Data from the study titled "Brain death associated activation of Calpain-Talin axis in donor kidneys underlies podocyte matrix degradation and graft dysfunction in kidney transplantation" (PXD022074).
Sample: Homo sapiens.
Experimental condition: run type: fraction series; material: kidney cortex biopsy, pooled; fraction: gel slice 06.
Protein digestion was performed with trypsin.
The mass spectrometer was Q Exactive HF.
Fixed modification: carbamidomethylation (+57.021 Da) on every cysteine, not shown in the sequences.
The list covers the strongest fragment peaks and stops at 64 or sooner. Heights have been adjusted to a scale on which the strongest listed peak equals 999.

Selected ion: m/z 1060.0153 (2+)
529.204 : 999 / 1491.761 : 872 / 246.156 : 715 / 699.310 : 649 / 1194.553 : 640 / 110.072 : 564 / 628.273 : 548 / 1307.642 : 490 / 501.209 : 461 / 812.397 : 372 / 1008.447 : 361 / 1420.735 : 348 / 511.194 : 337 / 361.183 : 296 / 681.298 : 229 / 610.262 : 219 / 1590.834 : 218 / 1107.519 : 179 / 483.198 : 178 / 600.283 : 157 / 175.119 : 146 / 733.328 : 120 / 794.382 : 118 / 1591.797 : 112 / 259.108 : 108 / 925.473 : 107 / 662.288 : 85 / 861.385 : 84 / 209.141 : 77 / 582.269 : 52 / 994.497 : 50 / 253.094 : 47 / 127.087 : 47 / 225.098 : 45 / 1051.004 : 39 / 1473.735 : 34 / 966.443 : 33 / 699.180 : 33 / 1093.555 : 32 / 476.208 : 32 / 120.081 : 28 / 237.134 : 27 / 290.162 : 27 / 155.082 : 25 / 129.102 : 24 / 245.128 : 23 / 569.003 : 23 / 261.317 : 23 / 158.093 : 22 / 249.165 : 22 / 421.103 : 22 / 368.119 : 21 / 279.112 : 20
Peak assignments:
175.119	y1
246.156	y2
361.183	y3
476.208	y4
662.288	y5
733.328	y6
861.385	y7
1008.447	y8
1107.519	y9
1194.553	y10
1307.642	y11
1420.735	y12
1491.761	y13
1590.834	y14
529.204	b4
628.273	b5
699.310	b6
812.397	b7
925.473	b8
158.093	y1-17
1473.735	y13-18
259.108	b2-18
511.194	b4-18
610.262	b5-18
681.298	b6-18
794.382	b7-18
994.497	b9-18
1093.555	b10-18
501.209	a4
1051.004	precursor-18(2+)
209.141	int(HV-28)
225.098	int(DH-28)
237.134	int(HV)
253.094	int(DH)
110.072	immonium H
120.081	immonium F
Best hit: [+42.0106]-FSDHVALLSVFQAWDDAR
Match probability: 90%
Mods: acetylation on the N-terminus
Chemical formula: C97H139N25O29
Precursor error: -0.5 ppm
Bonds covered: 14 of 17
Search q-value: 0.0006
Taxon: Homo sapiens
Order taken from the database: F1-H4